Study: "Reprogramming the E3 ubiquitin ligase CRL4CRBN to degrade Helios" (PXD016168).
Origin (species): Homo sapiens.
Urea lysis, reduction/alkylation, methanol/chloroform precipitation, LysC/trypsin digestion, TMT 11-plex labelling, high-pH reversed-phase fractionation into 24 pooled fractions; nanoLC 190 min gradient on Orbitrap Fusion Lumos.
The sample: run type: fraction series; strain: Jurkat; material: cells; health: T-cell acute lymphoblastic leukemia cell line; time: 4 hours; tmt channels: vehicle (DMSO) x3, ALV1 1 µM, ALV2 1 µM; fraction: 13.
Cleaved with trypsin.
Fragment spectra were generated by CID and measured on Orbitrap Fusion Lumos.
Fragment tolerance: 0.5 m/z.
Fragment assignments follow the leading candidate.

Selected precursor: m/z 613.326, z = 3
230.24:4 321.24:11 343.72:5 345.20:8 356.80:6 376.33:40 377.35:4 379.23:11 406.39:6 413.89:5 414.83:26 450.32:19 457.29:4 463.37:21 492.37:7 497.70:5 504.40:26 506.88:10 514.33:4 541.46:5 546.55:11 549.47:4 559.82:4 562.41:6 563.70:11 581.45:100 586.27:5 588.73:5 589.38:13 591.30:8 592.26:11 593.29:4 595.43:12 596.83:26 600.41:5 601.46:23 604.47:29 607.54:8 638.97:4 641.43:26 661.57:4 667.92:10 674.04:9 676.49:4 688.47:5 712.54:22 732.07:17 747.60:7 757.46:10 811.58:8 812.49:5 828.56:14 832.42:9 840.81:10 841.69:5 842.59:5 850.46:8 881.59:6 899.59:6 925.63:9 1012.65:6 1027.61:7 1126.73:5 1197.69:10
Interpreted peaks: y1 +K(tmt) (376.33), y5++ (413.89), y6++ +S (457.29), b3 +(tmt)-LEQ (600.41), b6 +PDL (925.63), b7 +S (1012.65), b7++ (506.88), b10++ +SEM(ox) (688.47), b11++ +S (732.07), y3-H2O (592.26), b8-H2O++ (541.46), y2 or b6++ (463.37), p-H2O+++ (607.54), y1 isotope (377.35)
Top hit: (tmt)-LEQPDLSSEM(ox)SK(tmt), 0.99
Elemental formula: C72[13C]8H134N16[15N]2O28S | Explained intensity: 21% | Bond coverage: 5 of 11 | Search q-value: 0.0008 | Protein match: General transcription factor 3C polypeptide 2 (GTF3C2, Q8WUA4) | Order not fixed by the main ion series: L1-Q3, P4-L6, S8-M10